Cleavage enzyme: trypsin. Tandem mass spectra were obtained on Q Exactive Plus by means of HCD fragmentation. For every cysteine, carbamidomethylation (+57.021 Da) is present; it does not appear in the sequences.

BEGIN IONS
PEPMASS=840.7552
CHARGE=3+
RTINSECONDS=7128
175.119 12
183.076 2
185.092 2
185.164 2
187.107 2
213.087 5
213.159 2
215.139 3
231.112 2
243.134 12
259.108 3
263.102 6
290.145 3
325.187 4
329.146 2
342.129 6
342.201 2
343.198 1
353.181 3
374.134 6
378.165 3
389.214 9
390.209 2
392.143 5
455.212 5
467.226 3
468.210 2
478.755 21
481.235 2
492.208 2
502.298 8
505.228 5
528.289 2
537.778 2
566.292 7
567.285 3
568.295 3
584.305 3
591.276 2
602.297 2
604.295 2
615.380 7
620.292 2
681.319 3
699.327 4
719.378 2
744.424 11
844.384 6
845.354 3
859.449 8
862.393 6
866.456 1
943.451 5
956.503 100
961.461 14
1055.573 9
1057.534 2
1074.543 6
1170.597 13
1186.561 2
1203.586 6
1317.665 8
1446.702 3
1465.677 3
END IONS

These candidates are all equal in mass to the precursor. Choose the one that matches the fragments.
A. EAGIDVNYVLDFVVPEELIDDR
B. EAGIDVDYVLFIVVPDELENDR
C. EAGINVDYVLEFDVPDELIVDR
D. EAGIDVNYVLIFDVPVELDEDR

The answer is C.

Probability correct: 0.99
Annotated peaks:
175.12,y(1)+
183.08,b(2)-H2O+
185.09,internal PD-CO
185.16,internal VL-CO
213.09,internal PD
213.16,internal VL
215.14,internal LE-CO
243.13,internal LE
263.10,internal FD
290.15,y(2)+
329.15,internal NVD
342.13,internal PDE
342.20,internal VLE
353.18,b(4)-H2O+
374.13,internal EFD-H2O
378.17,internal VDY
389.21,y(3)+
392.14,internal EFD
455.21,internal PDEL
467.23,b(5)-H2O+
468.21,b(5)-NH3+
478.76,y(8)++
492.21,internal NVDY
502.30,y(4)+
505.23,internal LEFD
528.29,y(9)++
566.29,b(6)-H2O+
568.30,internal PDELI
584.31,b(6)+
615.38,y(5)+
681.32,b(7)-H2O+
699.33,b(7)+
744.42,y(6)+
844.38,b(8)-H2O+
859.45,y(7)+
862.39,b(8)+
943.45,b(9)-H2O+
956.50,y(8)+
961.46,b(9)+
1055.57,y(9)+
1074.54,b(10)+
1170.60,y(10)+
1186.56,b(11)-NH3+
1203.59,b(11)+
1317.67,y(11)+
1446.70,y(12)+
1465.68,b(13)+